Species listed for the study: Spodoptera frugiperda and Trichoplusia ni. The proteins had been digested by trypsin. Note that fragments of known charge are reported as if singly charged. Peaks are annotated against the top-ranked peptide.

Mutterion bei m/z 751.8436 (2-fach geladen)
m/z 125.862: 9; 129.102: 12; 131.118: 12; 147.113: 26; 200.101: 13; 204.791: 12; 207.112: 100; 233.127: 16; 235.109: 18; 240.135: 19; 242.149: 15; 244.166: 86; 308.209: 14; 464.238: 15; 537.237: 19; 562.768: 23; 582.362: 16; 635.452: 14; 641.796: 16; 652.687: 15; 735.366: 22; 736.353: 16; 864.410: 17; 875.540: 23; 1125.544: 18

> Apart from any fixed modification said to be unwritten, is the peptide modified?
No, nothing to report.

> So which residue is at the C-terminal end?
Lysine, K.

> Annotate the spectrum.
147.11 -> y1 +K | 244.17 -> y2 +P | 735.37 -> y6 | 864.41 -> y7 +E | 562.77 -> y9^2 +PY | 235.11 -> b2 +SF | 129.10 -> y1-H2O | 207.11 -> a2

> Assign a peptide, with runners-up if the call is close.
{"SFSGPYENYDVPK": "confident, 99%"}

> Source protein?
Uncharacterized protein LOC118271695 (LOC118271695, A0A9R0D7P7, Spodoptera frugiperda), residues 389 to 401 (shared; other genes: 2).

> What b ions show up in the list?
b2.